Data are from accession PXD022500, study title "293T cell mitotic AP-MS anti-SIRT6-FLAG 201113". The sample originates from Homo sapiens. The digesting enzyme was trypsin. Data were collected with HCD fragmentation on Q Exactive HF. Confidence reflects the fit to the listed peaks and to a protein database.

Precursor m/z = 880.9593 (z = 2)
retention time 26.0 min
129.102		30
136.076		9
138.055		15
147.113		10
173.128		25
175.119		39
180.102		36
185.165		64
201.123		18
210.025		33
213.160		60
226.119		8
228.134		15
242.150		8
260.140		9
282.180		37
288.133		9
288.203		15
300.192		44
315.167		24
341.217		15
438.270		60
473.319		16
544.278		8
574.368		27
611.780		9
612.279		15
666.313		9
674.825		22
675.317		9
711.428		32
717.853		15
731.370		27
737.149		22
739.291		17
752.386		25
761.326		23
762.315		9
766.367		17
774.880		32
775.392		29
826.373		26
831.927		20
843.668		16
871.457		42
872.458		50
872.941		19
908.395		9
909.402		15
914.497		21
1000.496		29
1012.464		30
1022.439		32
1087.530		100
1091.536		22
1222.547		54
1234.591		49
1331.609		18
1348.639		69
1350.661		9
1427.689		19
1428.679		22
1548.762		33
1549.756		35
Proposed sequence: VLSLNFSEC[Carbamidomethyl]HTK[Carbamidomethyl]IR
Chance of being right: 90%
Elemental formula: C76H125N23O23S | Theoretical neutral mass: 1759.9039 Da | Precursor mass error: +0.1 ppm | Matched intensity: 56% | Protein match: Ras GTPase-activating protein-binding protein 2 (G3BP2, Q9UN86) | Location: 65-78 | Measured neutral mass: 1759.904 Da
Peaks accounted for:
129.102		30 (none)
136.076		9 (none)
138.055		15 (none)
147.113		10 (none)
173.128		25 (internal LS-CO)
175.119		39 (y1)
180.102		36 (none)
185.165		64 (a2)
201.123		18 (internal LS)
210.025		33 (none)
213.160		60 (b2)
226.119		8 (none)
228.134		15 (internal LN)
242.150		8 (none)
260.140		9 (none)
282.180		37 (b3-H2O)
288.133		9 (none)
288.203		15 (y2)
300.192		44 (b3)
315.167		24 (internal SLN)
341.217		15 (none)
438.270		60 (none)
473.319		16 (y3)
544.278		8 (none)
574.368		27 (y4)
611.780		9 (none)
612.279		15 (none)
666.313		9 (y10-NH3++)
674.825		22 (y10++)
675.317		9 (none)
711.428		32 (y5)
717.853		15 (none)
731.370		27 (y11++)
737.149		22 (none)
739.291		17 (none)
752.386		25 (none)
761.326		23 (none)
762.315		9 (none)
766.367		17 (y12-NH3++)
774.880		32 (y12++)
775.392		29 (none)
826.373		26 (none)
831.927		20 (none)
843.668		16 (none)
871.457		42 (y6)
872.458		50 (precursor-NH3++)
872.941		19 (none)
908.395		9 (none)
909.402		15 (none)
914.497		21 (none)
1000.496		29 (y7)
1012.464		30 (none)
1022.439		32 (none)
1087.530		100 (y8)
1091.536		22 (none)
1222.547		54 (none)
1234.591		49 (y9)
1331.609		18 (y10-NH3)
1348.639		69 (y10)
1350.661		9 (none)
1427.689		19 (none)
1428.679		22 (none)
1548.762		33 (y12)
1549.756		35 (y12 isotope)